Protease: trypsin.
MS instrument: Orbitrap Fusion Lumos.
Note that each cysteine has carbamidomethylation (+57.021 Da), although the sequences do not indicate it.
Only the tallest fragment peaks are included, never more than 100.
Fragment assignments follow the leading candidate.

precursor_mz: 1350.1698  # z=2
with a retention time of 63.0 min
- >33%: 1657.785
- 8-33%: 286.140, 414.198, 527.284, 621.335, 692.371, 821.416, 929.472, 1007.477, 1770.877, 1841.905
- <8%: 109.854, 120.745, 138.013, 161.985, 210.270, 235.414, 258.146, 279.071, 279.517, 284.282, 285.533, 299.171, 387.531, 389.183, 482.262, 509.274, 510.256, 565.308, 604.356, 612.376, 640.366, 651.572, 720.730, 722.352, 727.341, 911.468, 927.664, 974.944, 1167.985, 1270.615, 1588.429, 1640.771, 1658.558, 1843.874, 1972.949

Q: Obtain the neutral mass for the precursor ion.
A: 2698.325 Da, obtained as 2 × (m/z − 1.00728).

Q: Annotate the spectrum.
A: a(3) 258.15 | b(3) 286.14 | GLQ internal 299.17 | PYQ internal 389.18 | b(4) 414.20 | b(5)-H2O 509.27 | b(5)-NH3 510.26 | b(5) 527.28 | y(5) 621.34 | b(6) 640.37 | y(6) 692.37 | PYQYVA internal 722.35 | y(7) 821.42 | b(9)-H2O 911.47 | b(9) 929.47 | y(9) 1007.48 | y(14)-NH3 1640.77 | y(14) 1657.79 | y(15) 1770.88 | y(16) 1841.91 | y(17) 1972.95

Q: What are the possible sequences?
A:
1. DGLQLLSMAIPYQYVADEAPSYVR | 0.99

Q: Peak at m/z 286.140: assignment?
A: The peak at m/z 286.140 is assigned to b(3), which represents the first 3 residues (DGL), charge 1+.

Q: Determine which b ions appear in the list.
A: b3, b4, b5, b6 and b9.